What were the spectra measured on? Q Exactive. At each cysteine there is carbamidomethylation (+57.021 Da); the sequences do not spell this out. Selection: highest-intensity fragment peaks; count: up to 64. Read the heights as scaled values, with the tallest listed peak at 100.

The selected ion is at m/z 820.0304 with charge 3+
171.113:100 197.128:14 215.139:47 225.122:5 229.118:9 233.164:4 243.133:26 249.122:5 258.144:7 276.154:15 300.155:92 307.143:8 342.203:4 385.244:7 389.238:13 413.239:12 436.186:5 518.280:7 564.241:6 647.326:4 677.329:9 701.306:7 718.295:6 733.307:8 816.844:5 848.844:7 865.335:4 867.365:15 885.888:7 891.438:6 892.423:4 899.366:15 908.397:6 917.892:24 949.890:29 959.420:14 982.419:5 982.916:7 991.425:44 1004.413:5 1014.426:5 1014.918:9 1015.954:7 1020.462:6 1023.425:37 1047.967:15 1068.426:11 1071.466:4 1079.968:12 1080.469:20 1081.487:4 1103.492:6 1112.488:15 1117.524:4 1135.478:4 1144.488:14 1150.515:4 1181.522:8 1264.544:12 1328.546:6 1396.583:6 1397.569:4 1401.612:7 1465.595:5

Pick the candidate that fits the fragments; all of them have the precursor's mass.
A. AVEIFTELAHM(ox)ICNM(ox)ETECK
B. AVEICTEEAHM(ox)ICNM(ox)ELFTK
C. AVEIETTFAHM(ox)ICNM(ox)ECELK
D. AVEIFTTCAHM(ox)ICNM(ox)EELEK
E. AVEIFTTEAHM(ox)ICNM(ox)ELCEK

D
Totals of matched b and y ions: 10 for A, 6 for B, 9 for C, 19 for D and 12 for E.

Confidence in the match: 99%
Peak assignments: 171.113 [b2], 215.139 [internal EI-CO], 225.122 [internal EI-H2O], 229.118 [internal VE], 243.133 [internal EI], 249.122 [internal FT], 258.144 [y2-H2O], 276.154 [y2], 300.155 [b3], 342.203 [internal VEI], 385.244 [a4], 389.238 [y3], 413.239 [b4], 518.280 [y4], 647.326 [y5], 701.306 [y11-CH4SO(2+)], 733.307 [y11(2+)], 816.844 [y13-CH4SO(2+)], 848.844 [y13(2+)], 867.365 [y14-CH4SO(2+)], 899.366 [y14(2+)], 908.397 [y7], 917.892 [y15-CH4SO(2+)], 949.890 [y15(2+)], 991.425 [y16-CH4SO(2+)], 1014.426 [y16-H2O(2+)], 1014.918 [y16-NH3(2+)], 1023.425 [y16(2+)], 1047.967 [y17-CH4SO(2+)], 1068.426 [y8], 1071.466 [y17-NH3(2+)], 1079.968 [y17(2+)], 1080.469 [y17(2+) iso1], 1112.488 [y18-CH4SO(2+)], 1117.524 [y9-CH4SO], 1135.478 [y18-H2O(2+)], 1144.488 [y18(2+)], 1181.522 [y9], 1264.544 [y10-CH4SO], 1328.546 [y10], 1401.612 [y11-CH4SO], 1465.595 [y11]